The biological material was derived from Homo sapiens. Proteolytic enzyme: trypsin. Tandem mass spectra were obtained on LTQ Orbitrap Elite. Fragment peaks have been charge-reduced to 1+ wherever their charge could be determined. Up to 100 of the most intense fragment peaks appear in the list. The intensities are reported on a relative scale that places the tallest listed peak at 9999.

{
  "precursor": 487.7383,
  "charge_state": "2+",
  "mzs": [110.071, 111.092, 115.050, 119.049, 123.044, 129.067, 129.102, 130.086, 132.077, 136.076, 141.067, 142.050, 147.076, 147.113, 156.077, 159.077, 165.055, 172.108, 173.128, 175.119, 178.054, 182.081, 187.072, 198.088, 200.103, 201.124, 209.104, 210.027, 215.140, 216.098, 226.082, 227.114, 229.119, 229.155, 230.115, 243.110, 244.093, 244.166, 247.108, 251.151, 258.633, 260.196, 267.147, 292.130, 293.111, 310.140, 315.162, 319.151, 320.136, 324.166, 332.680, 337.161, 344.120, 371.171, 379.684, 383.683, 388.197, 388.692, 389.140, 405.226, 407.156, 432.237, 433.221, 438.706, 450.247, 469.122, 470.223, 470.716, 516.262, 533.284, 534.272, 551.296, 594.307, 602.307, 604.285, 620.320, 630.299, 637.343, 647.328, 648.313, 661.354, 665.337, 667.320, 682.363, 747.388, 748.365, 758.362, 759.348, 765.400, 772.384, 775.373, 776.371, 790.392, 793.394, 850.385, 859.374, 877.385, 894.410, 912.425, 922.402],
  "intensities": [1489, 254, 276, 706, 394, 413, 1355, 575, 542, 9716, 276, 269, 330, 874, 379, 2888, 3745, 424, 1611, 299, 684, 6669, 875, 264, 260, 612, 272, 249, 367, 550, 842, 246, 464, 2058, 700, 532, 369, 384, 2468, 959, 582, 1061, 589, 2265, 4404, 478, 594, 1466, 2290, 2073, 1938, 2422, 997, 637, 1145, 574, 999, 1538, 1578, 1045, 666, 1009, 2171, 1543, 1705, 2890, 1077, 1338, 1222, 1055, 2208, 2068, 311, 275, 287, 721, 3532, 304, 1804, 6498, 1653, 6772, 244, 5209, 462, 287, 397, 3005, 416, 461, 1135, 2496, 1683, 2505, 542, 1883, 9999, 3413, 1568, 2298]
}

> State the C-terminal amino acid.
Tyrosine, i.e. Y.

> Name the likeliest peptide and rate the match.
{"QAHLTNQY": "firm"}

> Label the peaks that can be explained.
imm(H) at 110.071; imm(Y) at 136.076; a2 at 172.108; y1 at 182.081; internal TN-H2O at 198.088; b2 at 200.103; internal AH at 209.104; internal LT at 215.140; internal TN at 216.098; internal NQ at 243.110; internal HL at 251.151; b5-H2O^2+ at 267.147; y2-H2O at 292.130; y2-NH3 at 293.111; y2 at 310.140; b3-H2O at 319.151; b3-NH3 at 320.136; b6-H2O^2+ at 324.166; b3 at 337.161; b7-NH3^2+ at 388.692; y3-NH3 at 407.156; b4-H2O at 432.237; b4-NH3 at 433.221; b4 at 450.247; b5-H2O at 533.284; b5-NH3 at 534.272; b5 at 551.296; a6 at 637.343; b6-H2O at 647.328; b6-NH3 at 648.313; b6 at 665.337; a7 at 765.400; y6 at 775.373; b7-NH3 at 776.371; b7 at 793.394

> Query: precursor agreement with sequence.
Error in ppm: +0.3 (calculated m/z 487.7381).

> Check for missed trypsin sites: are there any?
Missed cleavages: none.

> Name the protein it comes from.
Polyadenylate-binding protein 1 (PABPC1, P11940), residues 375 to 382.